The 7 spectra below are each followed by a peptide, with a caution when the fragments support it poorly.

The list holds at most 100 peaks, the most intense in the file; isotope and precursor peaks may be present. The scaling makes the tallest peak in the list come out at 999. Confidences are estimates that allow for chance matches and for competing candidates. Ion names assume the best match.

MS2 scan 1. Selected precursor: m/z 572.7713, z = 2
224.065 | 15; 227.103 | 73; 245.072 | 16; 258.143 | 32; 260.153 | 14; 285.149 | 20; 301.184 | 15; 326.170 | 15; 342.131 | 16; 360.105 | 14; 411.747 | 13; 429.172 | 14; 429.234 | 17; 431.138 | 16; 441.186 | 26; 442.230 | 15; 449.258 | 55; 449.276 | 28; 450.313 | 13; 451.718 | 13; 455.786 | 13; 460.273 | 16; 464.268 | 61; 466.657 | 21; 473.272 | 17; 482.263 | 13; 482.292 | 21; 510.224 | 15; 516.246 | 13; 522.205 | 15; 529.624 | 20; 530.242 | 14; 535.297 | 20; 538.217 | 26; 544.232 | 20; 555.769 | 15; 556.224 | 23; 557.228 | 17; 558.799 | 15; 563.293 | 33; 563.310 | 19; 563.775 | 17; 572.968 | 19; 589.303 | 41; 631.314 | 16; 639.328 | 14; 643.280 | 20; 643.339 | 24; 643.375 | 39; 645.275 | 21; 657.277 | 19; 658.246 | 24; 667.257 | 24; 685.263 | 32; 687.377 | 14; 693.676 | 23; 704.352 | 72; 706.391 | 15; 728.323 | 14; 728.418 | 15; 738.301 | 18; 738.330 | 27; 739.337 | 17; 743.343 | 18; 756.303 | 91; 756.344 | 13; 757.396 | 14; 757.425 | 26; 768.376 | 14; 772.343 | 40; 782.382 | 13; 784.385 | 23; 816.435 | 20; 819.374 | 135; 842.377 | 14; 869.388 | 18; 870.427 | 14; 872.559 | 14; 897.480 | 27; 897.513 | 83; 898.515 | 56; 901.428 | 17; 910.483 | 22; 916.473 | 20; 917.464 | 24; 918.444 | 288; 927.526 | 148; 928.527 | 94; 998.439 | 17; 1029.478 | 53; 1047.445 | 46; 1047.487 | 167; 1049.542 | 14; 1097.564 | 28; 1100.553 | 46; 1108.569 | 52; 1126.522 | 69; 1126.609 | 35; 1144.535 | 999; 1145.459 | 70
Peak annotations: 1144.535 -> prec | 918.444 -> y8 | 1047.487 -> y9 | 819.374 -> y7 | 756.303 -> b7 | 227.103 -> b2 | 704.352 -> y6 | 1029.478 -> y9-H2O | 258.143 -> y2-H2O | 685.263 -> b6 | 538.217 -> b5-H2O | 667.257 -> b6-H2O | 556.224 -> b5 | 657.277 -> a6 | 738.301 -> b7-H2O | 869.388 -> b8 | 563.775 -> prec-H2O++ | 557.228 -> b5 isotope | 998.439 -> b9 | 901.428 -> y8-NH3 | 460.273 -> y4 | 431.138 -> int(DDEA) | 326.170 -> b3 | 360.105 -> int(DDE)
Hits:
1. PEVDDEALEK (99%)
Mods: none
Backbone bonds with an ion: 9 of 9
Protein's organism: Bos taurus

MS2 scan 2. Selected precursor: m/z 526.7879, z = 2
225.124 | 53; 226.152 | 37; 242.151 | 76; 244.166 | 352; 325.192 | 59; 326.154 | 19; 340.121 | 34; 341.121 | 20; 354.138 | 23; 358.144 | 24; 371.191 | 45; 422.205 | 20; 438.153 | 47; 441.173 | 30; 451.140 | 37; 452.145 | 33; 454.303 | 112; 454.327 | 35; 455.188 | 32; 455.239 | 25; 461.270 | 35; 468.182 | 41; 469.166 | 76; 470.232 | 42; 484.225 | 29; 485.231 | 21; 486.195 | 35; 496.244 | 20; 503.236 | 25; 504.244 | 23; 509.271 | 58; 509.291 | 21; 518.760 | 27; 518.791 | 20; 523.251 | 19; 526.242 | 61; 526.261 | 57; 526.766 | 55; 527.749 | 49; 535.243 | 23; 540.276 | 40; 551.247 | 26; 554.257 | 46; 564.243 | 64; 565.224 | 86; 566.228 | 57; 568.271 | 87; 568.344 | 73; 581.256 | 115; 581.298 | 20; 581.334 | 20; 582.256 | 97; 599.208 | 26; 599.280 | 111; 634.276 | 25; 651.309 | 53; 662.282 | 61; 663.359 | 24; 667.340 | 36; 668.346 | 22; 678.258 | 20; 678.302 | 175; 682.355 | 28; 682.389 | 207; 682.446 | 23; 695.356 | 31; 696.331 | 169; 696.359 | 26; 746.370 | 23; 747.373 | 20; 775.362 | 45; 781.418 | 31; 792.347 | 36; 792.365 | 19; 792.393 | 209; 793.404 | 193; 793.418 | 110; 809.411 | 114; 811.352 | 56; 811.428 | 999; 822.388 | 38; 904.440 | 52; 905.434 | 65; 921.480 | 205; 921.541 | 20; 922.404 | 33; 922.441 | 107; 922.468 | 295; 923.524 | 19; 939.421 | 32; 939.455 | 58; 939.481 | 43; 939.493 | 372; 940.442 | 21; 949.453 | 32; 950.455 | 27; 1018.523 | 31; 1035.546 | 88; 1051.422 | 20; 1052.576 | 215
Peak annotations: 811.428 -> y7 | 939.493 -> y8 | 244.166 -> y2 | 922.468 -> y8-NH3 | 1052.576 -> prec | 792.393 -> b7-NH3 | 682.389 -> y6 | 921.480 -> y8-H2O | 696.331 -> b6 | 809.411 -> b7 | 454.303 -> y4 | 599.280 -> b5 | 793.418 -> y7-H2O | 242.151 -> b2 | 568.344 -> y5 | 225.124 -> b2-NH3 | 371.191 -> b3 | 486.195 -> int(QENN) | 455.188 -> int(ENNP) | 781.418 -> a7
Hits:
1. LQENNPIPK (99%)
Mods: none
Backbone bonds with an ion: 7 of 8
Protein's organism: Oryza sativa

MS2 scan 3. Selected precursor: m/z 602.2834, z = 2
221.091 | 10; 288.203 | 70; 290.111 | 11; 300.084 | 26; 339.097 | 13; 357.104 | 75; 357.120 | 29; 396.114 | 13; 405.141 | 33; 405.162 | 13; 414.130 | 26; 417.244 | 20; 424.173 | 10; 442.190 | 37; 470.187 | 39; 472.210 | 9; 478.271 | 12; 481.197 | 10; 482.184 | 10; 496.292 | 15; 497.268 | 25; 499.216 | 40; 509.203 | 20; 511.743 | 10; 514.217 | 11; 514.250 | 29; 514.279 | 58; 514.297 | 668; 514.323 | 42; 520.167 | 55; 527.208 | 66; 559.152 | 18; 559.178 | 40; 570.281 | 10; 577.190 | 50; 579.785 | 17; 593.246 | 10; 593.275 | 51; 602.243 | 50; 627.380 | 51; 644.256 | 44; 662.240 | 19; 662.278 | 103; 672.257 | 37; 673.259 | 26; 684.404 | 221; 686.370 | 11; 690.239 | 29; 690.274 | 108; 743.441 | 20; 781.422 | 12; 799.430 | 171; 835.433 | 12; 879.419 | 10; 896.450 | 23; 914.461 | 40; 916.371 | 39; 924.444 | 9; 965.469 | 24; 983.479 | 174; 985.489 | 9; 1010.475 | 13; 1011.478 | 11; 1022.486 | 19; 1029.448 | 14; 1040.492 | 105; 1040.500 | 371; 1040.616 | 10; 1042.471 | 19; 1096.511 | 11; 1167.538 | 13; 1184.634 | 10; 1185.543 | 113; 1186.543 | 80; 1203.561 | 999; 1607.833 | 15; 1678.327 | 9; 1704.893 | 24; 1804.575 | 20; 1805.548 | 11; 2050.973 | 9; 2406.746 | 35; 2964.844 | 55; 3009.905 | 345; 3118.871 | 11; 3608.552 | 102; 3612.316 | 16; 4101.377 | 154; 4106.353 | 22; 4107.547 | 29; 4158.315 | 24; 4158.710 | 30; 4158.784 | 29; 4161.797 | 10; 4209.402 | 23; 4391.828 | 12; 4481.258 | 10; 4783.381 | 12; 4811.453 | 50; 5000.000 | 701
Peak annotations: 1203.561 -> prec | 514.297 -> y4 | 1040.500 -> y10 | 684.404 -> y6 | 983.479 -> y9 | 799.430 -> y7 | 690.274 -> b7 | 662.278 -> a7 | 357.104 -> int(GS(-h2o)DD) | 288.203 -> y2 | 520.167 -> b5 | 627.380 -> y5 | 593.275 -> prec-H2O++ | 577.190 -> b6 | 559.178 -> b6-H2O | 914.461 -> y8 | 916.371 -> b9 | 672.257 -> b7-H2O | 405.141 -> b4 | 673.259 -> b7-H2O isotope | 300.084 -> int(S(-h2o)DD) | 497.268 -> y4-NH3 | 965.469 -> y9-H2O | 896.450 -> y8-H2O | 417.244 -> y3 | 1022.486 -> y10-H2O | 496.292 -> y4-H2O | 1029.448 -> b10 | 781.422 -> y7-H2O | 290.111 -> b3 | 511.743 -> y10-H2O++ | 221.091 -> b2
Hits:
1. YGS(-h2o)DDGLPELR (60%)
2. YGSD(-h2o)DGLPELR (30%)
Protein's organism: Oryza sativa

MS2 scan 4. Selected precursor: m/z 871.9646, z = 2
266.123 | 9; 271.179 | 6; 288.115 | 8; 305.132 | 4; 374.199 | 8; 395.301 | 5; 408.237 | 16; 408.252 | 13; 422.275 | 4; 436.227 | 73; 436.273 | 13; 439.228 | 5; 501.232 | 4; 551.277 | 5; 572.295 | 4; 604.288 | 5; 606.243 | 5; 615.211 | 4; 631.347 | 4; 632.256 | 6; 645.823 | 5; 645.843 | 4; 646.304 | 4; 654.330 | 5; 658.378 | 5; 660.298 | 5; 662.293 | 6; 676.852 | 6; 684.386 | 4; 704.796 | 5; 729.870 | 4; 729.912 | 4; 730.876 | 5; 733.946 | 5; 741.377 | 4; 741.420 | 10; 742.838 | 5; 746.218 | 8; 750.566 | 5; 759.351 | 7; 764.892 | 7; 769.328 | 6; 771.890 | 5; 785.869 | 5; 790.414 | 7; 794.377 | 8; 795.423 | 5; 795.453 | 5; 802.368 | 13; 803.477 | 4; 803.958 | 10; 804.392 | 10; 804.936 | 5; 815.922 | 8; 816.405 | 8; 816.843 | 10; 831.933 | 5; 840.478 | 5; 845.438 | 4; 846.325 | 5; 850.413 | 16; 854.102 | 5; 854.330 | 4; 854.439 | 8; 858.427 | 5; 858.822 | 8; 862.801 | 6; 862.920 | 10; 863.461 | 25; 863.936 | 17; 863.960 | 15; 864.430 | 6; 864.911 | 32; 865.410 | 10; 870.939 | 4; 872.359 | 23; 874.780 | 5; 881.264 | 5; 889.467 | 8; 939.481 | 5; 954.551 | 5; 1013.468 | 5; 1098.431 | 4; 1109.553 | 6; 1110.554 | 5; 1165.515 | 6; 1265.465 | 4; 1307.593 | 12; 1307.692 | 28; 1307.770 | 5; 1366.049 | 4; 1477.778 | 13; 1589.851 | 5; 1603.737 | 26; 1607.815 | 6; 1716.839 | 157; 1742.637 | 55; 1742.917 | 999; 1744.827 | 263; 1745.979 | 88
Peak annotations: 1742.917 -> prec | 436.227 -> b4 | 1307.692 -> y11 | 863.461 -> prec-NH3++ | 408.237 -> a4 | 863.960 -> prec-NH3++ isotope | 1477.778 -> y13 | 266.123 -> b2 | 889.467 -> b8 | 271.179 -> y2-NH3 | 730.876 -> y13-NH3++ | 741.377 -> y6 | 305.132 -> b3-H2O | 645.843 -> y11-NH3++
Hits:
1. HQGLPQEVLN(-nh3)ENLLR (10%)
2. HQGLPQEVLNEN(-nh3)LLR (10%)
3. HQGLPQ(-nh3)EVLNENLLR (10%)

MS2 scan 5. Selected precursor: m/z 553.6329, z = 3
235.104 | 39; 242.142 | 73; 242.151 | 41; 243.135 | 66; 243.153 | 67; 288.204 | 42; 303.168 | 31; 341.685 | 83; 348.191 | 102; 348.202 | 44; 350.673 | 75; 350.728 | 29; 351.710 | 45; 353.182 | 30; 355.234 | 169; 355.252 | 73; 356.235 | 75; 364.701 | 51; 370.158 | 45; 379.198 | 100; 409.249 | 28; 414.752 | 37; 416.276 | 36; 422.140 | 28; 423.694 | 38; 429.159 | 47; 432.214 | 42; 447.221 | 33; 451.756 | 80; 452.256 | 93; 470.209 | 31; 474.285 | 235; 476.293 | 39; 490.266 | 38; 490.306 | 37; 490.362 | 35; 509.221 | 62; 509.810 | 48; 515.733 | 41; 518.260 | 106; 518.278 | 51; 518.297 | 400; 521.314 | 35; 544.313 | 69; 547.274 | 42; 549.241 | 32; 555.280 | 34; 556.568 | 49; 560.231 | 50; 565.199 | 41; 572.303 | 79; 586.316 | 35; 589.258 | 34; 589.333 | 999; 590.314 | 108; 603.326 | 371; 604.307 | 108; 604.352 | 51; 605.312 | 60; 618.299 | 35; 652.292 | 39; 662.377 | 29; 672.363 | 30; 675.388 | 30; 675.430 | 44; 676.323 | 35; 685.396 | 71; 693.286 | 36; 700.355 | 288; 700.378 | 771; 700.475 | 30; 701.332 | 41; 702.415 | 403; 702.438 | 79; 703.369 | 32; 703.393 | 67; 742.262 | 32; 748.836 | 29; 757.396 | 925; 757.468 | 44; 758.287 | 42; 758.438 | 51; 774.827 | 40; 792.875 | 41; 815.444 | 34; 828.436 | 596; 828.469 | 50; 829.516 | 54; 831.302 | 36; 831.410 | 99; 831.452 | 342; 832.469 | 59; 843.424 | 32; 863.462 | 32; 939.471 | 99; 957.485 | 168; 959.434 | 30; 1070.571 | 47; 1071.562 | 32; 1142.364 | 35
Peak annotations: 589.333 -> b5 | 757.396 -> y6 | 700.378 -> y5 | 828.436 -> y7 | 702.415 -> b6 | 518.297 -> b4 | 603.326 -> y4 | 831.452 -> b7 | 474.285 -> y3 | 355.234 -> b3 | 957.485 -> y8 | 348.191 -> int(ALY) | 379.198 -> y6++ | 939.471 -> y8-H2O | 341.685 -> y5-H2O++ | 356.235 -> b3 isotope | 243.135 -> int(LE) | 1070.571 -> y9 | 288.204 -> y2 | 242.151 -> b2 | 490.306 -> a4
Hits:
1. (cam)-LALYALEAGPEWIR (75%)

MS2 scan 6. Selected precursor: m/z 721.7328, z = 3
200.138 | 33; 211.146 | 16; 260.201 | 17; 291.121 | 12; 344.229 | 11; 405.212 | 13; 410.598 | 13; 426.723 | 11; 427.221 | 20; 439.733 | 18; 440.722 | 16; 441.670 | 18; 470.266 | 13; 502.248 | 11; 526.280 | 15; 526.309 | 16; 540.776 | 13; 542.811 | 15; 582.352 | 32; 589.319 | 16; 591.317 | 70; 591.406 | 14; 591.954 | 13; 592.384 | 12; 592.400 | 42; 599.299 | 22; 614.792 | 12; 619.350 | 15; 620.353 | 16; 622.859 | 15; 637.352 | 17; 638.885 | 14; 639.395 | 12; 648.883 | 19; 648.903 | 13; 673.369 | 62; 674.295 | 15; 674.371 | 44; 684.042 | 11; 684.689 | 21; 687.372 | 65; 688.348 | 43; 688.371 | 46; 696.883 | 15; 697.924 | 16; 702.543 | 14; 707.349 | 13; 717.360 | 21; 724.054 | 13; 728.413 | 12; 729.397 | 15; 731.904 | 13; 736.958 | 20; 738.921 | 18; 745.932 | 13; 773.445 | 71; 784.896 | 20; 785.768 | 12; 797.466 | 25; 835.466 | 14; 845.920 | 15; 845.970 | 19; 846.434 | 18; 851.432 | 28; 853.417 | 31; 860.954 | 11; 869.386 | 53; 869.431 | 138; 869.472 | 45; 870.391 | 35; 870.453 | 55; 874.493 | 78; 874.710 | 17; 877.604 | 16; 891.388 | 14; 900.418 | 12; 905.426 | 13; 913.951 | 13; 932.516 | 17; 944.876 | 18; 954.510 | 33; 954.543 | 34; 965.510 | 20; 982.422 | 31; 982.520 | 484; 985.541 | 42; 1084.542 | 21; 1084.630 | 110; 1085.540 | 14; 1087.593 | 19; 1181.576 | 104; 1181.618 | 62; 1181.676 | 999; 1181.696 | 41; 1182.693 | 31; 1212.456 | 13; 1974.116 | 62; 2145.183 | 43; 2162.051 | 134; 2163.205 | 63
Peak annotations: 1181.676 -> y10 | 982.520 -> b8 | 869.431 -> b7 | 1084.630 -> y9 | 874.493 -> y7 | 773.445 -> y6 | 687.372 -> b12-NH3++ | 2163.205 -> prec | 851.432 -> b7-H2O | 965.510 -> b8-NH3 | 260.201 -> y2 | 211.146 -> int(LP) | 619.350 -> b5 | 542.811 -> y9++ | 638.885 -> y11-H2O++ | 405.212 -> b3
Hits:
1. KFETLSYLPPLTVE(cam)DLLK (25%)
2. KFETLSYLPPLTVED(cam)LLK (15%)

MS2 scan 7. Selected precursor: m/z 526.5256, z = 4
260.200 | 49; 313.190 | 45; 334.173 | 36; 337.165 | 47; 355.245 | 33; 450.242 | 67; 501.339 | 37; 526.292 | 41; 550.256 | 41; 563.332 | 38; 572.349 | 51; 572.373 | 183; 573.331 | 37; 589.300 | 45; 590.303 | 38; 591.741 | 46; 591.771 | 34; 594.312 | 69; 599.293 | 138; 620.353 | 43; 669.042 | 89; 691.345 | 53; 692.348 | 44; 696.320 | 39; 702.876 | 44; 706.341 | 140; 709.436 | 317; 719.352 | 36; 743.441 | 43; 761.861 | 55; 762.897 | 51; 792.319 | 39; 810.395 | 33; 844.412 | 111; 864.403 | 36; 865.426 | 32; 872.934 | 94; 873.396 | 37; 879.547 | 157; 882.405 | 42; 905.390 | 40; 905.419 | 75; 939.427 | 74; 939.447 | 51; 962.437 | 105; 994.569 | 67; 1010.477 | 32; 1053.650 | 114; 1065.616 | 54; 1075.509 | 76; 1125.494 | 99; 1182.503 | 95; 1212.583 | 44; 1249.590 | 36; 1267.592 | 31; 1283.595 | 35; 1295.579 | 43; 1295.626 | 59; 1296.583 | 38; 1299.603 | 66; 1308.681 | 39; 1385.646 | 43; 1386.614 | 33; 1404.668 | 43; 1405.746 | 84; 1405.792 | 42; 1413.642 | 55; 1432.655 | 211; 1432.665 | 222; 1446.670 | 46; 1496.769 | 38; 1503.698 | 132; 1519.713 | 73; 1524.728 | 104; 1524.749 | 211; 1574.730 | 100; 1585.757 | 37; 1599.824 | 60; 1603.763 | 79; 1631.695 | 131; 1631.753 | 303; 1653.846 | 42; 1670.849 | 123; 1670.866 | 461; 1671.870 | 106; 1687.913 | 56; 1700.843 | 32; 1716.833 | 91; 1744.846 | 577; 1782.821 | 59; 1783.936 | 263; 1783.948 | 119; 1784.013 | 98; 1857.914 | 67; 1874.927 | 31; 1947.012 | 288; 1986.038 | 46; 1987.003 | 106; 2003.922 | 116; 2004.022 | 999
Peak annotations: 2004.022 -> y18 | 1670.866 -> y15 | 709.436 -> y6 | 1947.012 -> y17 | 572.373 -> y5 | 879.547 -> y8 | 1783.948 -> y16 | 1671.870 -> y15 isotope | 1987.003 -> y18-NH3 | 1405.746 -> y13 | 994.569 -> y9 | 1599.824 -> y14 | 1065.616 -> y10 | 260.200 -> y2 | 337.165 -> int(HAQ) | 1986.038 -> y18-H2O | 313.190 -> int(AQL) | 1653.846 -> y15-NH3 | 1308.681 -> y12 | 501.339 -> y4 | 1585.757 -> b15-NH3
Hits:
1. VGYIAH(cam)PNEADGLHAQLLK (55%)
2. (cam)-VGYIAHPNEADGLHAQLLK (30%)

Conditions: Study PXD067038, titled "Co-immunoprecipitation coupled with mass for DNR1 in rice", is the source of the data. The material is from Oryza sativa. Sample conditions: strain: Zhonghua 11; genotype: pAct::DNR1-Flag transgenic; treatment: anti-Flag co-immunoprecipitation of DNR1-Flag; extract: anti-Flag immunoprecipitate, gel band. Enzyme: trypsin. The instrument was autoflex, and the fragmentation method was CID.